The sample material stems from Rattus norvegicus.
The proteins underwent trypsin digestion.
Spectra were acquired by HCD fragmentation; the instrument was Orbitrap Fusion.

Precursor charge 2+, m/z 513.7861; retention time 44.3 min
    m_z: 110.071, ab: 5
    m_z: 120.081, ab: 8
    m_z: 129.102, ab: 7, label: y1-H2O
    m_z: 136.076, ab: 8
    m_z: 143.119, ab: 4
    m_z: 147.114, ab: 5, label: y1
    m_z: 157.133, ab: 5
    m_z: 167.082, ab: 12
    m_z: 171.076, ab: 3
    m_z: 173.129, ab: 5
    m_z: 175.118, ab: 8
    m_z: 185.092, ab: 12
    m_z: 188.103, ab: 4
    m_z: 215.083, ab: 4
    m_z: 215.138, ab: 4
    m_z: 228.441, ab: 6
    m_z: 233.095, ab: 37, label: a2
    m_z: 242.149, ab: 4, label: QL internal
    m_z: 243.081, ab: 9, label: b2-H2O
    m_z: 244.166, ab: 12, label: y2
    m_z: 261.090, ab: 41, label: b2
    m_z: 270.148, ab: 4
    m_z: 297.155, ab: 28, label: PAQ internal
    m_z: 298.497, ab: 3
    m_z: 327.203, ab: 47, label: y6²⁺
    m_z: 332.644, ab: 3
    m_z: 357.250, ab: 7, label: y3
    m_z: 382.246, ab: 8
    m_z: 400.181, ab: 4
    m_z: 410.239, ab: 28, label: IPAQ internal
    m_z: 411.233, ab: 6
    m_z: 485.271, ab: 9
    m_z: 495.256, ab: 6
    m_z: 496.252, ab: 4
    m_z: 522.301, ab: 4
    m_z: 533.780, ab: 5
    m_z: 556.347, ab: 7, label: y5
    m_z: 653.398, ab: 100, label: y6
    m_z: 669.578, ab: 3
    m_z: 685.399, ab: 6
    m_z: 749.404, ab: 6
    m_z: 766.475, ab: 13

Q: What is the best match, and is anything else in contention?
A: EMIPAQLPK, firm, 99%